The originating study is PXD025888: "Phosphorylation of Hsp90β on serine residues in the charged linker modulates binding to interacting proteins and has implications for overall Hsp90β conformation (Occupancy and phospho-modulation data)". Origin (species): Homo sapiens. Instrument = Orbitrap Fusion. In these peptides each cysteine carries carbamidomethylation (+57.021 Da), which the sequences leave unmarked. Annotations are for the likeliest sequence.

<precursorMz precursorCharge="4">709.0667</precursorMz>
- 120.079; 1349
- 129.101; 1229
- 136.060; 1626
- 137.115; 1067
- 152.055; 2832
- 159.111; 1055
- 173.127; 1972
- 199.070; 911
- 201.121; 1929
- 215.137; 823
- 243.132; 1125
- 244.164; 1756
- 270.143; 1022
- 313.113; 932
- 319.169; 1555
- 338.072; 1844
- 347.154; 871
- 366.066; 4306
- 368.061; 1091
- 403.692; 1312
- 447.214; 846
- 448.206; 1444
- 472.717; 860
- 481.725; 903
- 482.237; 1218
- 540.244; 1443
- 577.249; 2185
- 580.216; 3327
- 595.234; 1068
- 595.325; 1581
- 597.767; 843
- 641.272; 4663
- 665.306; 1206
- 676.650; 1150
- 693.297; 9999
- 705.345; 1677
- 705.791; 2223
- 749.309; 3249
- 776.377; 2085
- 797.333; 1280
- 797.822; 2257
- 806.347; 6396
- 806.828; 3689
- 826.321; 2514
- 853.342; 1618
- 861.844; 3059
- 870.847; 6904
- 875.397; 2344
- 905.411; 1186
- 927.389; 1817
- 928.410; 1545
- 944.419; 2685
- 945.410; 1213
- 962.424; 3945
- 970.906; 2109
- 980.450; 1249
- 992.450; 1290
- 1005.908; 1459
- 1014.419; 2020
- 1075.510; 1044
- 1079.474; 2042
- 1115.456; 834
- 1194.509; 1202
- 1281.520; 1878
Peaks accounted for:
173.127,int LS-CO
201.121,int LS
215.137,int IE-CO
243.132,int IE
319.169,y3
347.154,b6^2+
403.692,b7^2+
447.214,b8^2+
448.206,y4
481.725,b9-H2O^2+
482.237,b5-H3PO4
540.244,y10^2+
577.249,y5
580.216,b5
595.325,b6-H3PO4
597.767,y11^2+
641.272,y12^2+
665.306,a6
693.297,b6
705.345,y6
705.791,y13^2+
749.309,y14^2+
776.377,y7
797.333,y15-H2O^2+
797.822,y15-NH3^2+
861.844,y16-H2O^2+
870.847,y16^2+
875.397,b8-H2O
905.411,y8
927.389,y17^2+
962.424,b9-H2O
970.906,y18^2+
980.450,b9
992.450,y9
1005.908,y19-NH3^2+
1014.419,y19^2+
1075.510,b10-H2O
1079.474,y10
1194.509,y11
1281.520,y12
Peptide call: RAS(ph)QGLLSSIENSESDSSEAKEEGSR (99%)
Modifications: phosphorylation on S3; Elemental formula: C108H182N35O52P; Protein match: Telomere-associated protein RIF1 (RIF1, Q5UIP0); Position in protein: 1540-1565; Organism: Homo sapiens